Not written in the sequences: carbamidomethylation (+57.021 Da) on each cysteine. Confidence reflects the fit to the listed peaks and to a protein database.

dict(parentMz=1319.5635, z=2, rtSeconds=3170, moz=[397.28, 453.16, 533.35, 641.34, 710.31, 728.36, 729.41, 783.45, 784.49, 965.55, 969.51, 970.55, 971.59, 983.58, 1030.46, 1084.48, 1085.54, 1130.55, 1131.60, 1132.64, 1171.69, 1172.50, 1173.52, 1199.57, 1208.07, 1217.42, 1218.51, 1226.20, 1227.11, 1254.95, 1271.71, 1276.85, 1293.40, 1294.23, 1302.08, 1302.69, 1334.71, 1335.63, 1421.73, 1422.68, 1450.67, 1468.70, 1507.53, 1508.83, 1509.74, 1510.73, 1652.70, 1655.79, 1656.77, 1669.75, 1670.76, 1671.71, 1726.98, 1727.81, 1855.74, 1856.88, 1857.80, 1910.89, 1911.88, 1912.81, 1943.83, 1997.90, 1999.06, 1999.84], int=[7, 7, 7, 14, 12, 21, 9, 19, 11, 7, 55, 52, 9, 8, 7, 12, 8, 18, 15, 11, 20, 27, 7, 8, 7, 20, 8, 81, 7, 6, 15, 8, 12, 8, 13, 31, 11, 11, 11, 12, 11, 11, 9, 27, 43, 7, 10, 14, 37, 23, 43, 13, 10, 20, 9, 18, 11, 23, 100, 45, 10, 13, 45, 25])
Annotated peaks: 397.28 = b4; 533.35 = y4; 641.34 = b6; 710.31 = b7-H2O; 728.36 = b7; 729.41 = b7 iso1; 783.45 = y6; 784.49 = y6 iso1; 965.55 = b10-H2O; 969.51 = y7; 983.58 = b10; 1084.48 = y8; 1085.54 = y8 iso1; 1130.55 = b11; 1131.60 = b11 iso1; 1171.69 = y9; 1199.57 = b12-H2O; 1334.71 = y10; 1335.63 = y10 iso1; 1421.73 = y11; 1422.68 = y11 iso1; 1508.83 = y12; 1655.79 = y13; 1669.75 = b16; 1726.98 = y14; 1855.74 = b17; 1910.89 = y16; 1997.90 = y17
Candidate: STHAEDSPSAFSSYSDWSYFNPR (confidence 0.99)
PTMs: none
Monoisotopic mass: 2637.1044 Da
Error: +3.0 ppm
Intensity explained: 34%
Bond coverage: 13 of 22
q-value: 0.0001
Protein: Mitochondrial SSU ribosomal protein (Tb11.02.0130, Q386Q7)
Residues: 514-536
Taxon: Trypanosoma brucei
Residues whose order the peaks leave open: S1-A4, E5-D6, P8-S9, S18-Y19, F20-R23

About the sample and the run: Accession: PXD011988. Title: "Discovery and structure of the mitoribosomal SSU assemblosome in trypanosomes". The sample was obtained from Trypanosoma brucei brucei TREU927. The sample: strain: TREU927; material: affinity-purified mitoribosomal small subunit assembly intermediate. The digesting enzyme was trypsin. Analysis was carried out on LTQ Orbitrap Elite. Fragment tolerance: 0.5 m/z.